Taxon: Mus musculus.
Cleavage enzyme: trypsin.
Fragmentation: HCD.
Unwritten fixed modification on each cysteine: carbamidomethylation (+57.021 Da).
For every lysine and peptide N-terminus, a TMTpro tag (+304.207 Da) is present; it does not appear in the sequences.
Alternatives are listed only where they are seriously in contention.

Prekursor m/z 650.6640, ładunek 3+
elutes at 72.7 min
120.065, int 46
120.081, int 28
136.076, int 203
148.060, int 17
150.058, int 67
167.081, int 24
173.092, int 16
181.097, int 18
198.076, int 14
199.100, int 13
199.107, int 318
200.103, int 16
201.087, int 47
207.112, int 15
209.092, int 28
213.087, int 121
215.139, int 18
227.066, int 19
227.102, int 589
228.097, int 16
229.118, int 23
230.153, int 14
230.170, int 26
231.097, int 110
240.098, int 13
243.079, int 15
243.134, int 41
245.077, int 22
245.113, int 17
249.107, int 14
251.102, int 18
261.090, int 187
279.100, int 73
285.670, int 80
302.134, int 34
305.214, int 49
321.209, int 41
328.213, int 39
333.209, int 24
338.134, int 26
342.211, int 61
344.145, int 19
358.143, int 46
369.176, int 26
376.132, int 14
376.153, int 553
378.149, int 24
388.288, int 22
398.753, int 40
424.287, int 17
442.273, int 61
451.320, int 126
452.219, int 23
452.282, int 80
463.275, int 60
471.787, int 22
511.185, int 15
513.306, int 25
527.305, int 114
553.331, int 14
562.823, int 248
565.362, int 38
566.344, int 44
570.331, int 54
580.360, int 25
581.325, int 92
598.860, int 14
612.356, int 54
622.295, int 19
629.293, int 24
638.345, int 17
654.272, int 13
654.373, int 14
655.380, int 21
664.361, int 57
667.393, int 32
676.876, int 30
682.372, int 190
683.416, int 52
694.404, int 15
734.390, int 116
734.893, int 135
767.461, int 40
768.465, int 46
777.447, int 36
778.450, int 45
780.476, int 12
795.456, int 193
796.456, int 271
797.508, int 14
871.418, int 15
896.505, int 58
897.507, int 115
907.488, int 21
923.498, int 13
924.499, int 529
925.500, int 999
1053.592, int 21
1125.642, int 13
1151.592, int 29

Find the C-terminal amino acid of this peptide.
Threonine (T).

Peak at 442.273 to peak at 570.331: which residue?
The interval measures 128.058 and matches glutamine (Q), residue mass 128.059.

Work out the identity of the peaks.
120.065 -> y1, 249.107 -> y2, 442.273 -> b1, 570.331 -> b2, 285.670 -> b2^2+, 683.416 -> b3, 342.211 -> b3^2+, 398.753 -> b4^2+, 463.275 -> b5^2+, 1053.592 -> b6, 527.305 -> b6^2+, 562.823 -> b7^2+, 612.356 -> b8^2+, 676.876 -> b9^2+, 734.390 -> b10^2+, 231.097 -> y2-H2O, 302.134 -> y3-H2O, 333.209 -> b3-H2O^2+, 136.076 -> Imm-Y, 305.214 -> whole tag, 734.893 -> b10^2+ isotope

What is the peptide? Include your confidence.
HQILEQAVEDYAET [99%]

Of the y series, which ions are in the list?
y1 and y2.